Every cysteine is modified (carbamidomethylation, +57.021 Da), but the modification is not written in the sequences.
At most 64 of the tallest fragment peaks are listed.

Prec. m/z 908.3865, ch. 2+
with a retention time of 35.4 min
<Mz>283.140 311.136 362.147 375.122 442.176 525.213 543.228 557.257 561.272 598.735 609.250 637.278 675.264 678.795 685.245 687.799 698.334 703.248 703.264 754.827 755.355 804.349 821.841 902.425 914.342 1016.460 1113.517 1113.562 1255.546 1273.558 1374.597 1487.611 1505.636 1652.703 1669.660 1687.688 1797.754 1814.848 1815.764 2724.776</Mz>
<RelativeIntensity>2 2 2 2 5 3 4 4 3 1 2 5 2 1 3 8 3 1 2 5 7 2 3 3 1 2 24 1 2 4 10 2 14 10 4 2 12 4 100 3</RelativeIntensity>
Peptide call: YFMTCPNFGHGGHYK
Assignment confidence: 99%
Mods: only the fixed ones
Chemical formula: C83H110N22O21S2
Calculated mass: 1814.7657 Da
Bond coverage: 11 of 14
Order not fixed by the main ion series: G11-Y14
Peak annotations:
1815.764,precursor
1113.517,y10
1505.636,y13
1374.597,y12
1652.703,y14
687.799,y12++
755.355,y7
442.176,b3
637.278,y11++
543.228,b4
1669.660,b14
1273.558,y11
557.257,y10++
698.334,y6
525.213,b4-H2O
561.272,y5
685.245,b5-H2O
902.425,y8
1487.611,y13-H2O
283.140,a2
703.264,b5
311.136,b2
675.264,a5
1016.460,y9
914.342,b7
678.795,y12-H2O++

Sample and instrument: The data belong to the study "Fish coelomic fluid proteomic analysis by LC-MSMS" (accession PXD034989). The digesting enzyme was trypsin. Source instrument: timsTOF Pro.